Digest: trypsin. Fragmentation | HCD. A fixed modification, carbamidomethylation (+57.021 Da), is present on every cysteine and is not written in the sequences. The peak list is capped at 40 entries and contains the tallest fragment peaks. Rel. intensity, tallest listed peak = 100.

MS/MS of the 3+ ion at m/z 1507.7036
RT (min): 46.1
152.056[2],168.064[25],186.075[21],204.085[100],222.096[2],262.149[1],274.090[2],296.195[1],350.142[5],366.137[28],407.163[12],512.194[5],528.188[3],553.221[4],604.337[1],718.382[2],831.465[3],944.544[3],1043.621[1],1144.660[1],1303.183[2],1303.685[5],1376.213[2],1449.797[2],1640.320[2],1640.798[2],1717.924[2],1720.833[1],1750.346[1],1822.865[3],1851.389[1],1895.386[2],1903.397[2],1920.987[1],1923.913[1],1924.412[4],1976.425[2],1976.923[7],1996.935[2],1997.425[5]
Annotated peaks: {"y2 +SR": 262.149, "y5 +QLT": 604.337, "y6 +N": 718.382, "y7 +L": 831.465, "y8 +I": 944.544, "y9 +V": 1043.621, "y10 +T": 1144.660, "y13 +GTF": 1449.797, "y16 +PGN": 1717.924, "b3-H2O": 296.195, "HexNAc-2H2O": 168.064, "HexNAc-H2O": 186.075, "HexNAc": 204.085, "HexHexNAc": 366.137, "HexHexNAcFuc": 512.194, "Hex2HexNAc": 528.188, "Y1++": 1303.183, "Y1+Fuc++": 1376.213, "Y1++ isotope": 1303.685}
Best candidate: LSLLEEPGNGTFTVILNQLTSR with an N-glycan of about 2118 Da, composition not settled, taking the precursor as the M+1 isotope peak
Probability: 0.90
Also possible: none